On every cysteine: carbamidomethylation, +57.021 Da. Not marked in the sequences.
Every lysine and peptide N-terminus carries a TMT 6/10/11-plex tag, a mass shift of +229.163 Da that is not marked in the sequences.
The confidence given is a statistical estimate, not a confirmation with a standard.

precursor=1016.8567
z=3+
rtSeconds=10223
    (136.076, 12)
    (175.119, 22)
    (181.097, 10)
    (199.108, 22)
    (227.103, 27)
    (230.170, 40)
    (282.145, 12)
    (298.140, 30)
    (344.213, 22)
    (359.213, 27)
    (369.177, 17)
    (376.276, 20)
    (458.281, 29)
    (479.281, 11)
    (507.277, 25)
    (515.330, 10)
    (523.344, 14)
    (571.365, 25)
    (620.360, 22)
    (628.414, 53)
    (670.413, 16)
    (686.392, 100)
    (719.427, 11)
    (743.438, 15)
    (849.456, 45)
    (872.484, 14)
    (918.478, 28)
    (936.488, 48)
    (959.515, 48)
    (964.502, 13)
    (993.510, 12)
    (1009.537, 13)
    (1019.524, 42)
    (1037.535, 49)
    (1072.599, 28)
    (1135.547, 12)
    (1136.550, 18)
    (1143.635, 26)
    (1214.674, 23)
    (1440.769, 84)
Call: EVLDYSTPTTNGTPEAALSEDINLIR (prob. 99%)
Modified residues: only the fixed ones
Monoisotopic mass: 3047.5502 Da
Mass error: -0.6 ppm
Bond coverage: 17 of 25
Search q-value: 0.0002
Species: Homo sapiens
Identified fragments: 136.076 immonium Y; 175.119 y1; 181.097 int. TP-H2O; 199.108 int. TP; 227.103 int. PE; 230.170 cleaved tag; 298.140 int. PEA; 359.213 b1; 369.177 int. PEAA; 458.281 b2; 515.330 y4; 571.365 b3; 628.414 y5; 686.392 b4; 743.438 y6; 849.456 b5; 872.484 y7; 918.478 b6-H2O; 936.488 b6; 959.515 y8; 1009.537 a7; 1019.524 b7-H2O; 1037.535 b7; 1072.599 y9; 1143.635 y10; 1214.674 y11; 1440.769 y13
Probably mixed in: NYIVEDGDIIFFK, charge 2, m/z 1016.06; its peaks: 376.276 y1; 507.277 b2; 523.344 y2; 620.360 b3; 670.413 y3; 719.427 b4; 1135.547 b8

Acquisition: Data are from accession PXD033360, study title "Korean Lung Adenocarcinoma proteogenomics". The sample was sourced from Homo sapiens. Enzyme: trypsin. The instrument in this experiment was Q Exactive; ions were fragmented by HCD.